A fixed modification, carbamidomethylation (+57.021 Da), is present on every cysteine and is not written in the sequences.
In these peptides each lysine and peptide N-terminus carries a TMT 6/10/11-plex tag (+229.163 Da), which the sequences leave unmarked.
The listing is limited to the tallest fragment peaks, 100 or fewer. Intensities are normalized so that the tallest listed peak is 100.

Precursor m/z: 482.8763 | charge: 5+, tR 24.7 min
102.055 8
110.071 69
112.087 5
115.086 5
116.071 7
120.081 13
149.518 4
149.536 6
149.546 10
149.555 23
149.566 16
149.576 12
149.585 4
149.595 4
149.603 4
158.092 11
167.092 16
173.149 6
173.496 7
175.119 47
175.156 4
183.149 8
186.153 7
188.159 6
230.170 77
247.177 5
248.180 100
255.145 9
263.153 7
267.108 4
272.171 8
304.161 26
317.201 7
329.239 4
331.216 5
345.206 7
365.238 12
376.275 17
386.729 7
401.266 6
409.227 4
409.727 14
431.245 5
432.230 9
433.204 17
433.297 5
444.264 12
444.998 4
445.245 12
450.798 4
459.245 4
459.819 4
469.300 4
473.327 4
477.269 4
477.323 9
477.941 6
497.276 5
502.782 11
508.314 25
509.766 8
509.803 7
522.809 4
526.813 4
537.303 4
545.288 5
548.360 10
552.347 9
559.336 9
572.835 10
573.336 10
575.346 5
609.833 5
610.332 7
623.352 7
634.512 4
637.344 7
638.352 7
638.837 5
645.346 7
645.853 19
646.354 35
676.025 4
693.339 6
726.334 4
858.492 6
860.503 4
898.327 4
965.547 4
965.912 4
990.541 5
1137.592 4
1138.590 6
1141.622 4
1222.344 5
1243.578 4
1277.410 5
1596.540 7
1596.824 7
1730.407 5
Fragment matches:
  376.275 y1
  329.239 b1
  444.264 b2
  401.266 b3++
  450.798 b4++
  508.314 b5++
  572.835 b6++
  637.344 b7++
  477.269 b8+++
  102.055 immonium E
  112.087 immonium R-NH3
  230.170 intact tag
  573.336 b6++ M+1
Candidate: VDKVDEERYDVEVK [highly likely, 90%]
Elemental formula: C98[13C]12H179N22[15N]3O34
Theoretical neutral mass: 2409.3360 Da
Precursor error: +3.8 ppm
Explained intensity: 18%
Bonds covered: 9 of 13
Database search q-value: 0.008
Order not shown by the fragments: Y9-V13

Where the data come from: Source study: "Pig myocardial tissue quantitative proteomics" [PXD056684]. Sampled organism(s): Sus scrofa domesticus. Recorded for this sample: strain: Large White; material: myocardial tissue. Digestion protease: trypsin. Fragment spectra were generated by HCD and measured on Orbitrap Fusion.